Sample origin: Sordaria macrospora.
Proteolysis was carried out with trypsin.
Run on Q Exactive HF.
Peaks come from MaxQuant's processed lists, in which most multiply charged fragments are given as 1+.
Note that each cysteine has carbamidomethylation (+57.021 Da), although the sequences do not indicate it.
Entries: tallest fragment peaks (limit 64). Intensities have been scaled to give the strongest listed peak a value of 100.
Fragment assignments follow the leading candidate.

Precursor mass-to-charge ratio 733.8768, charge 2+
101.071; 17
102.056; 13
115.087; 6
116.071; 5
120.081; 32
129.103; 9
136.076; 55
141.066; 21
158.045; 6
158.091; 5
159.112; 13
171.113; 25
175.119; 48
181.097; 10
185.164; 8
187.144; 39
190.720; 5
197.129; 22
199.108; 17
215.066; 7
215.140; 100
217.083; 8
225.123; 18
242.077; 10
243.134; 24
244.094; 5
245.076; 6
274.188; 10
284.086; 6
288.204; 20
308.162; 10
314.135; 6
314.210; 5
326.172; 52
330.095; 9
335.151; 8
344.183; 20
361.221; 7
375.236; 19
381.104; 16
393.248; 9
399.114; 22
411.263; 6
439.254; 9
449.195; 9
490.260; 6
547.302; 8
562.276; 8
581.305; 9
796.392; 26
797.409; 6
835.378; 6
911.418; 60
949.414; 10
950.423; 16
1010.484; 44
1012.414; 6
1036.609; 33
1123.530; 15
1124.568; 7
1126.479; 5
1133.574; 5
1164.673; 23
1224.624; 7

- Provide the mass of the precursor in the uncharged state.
  Evaluating 2 × (m/z − 1.00728) gives 1465.739 Da.

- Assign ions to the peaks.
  {"175.12": "y1 +R", "274.19": "y2 +V", "361.22": "y3 +S", "581.31": "y5 +GY", "796.39": "y7 +NT", "911.42": "y8 +D", "1010.48": "y9 +V", "1224.62": "y11 +TL", "243.13": "b2 +EL", "344.18": "b3 +T", "158.09": "y1-NH3", "225.12": "b2-H2O", "326.17": "b3-H2O", "439.25": "b4-H2O", "102.06": "a1", "215.14": "a2", "314.21": "internal TLV", "136.08": "imm(Y)"}

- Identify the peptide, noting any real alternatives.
  ELTLVDNTGYSVR
ID confidence: very high, 99%

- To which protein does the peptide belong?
  Replication protein A subunit (SMACR_03113, A0A8S9A2D6), residues 336 to 348.

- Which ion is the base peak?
  m/z 215.140 is assigned as a2, that is, the first 2 residues (EL), charge 1+, minus CO.

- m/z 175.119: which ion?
  m/z 175.119 corresponds to y1, i.e. the last residue (R), charge 1+.

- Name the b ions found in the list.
  b2 and b3.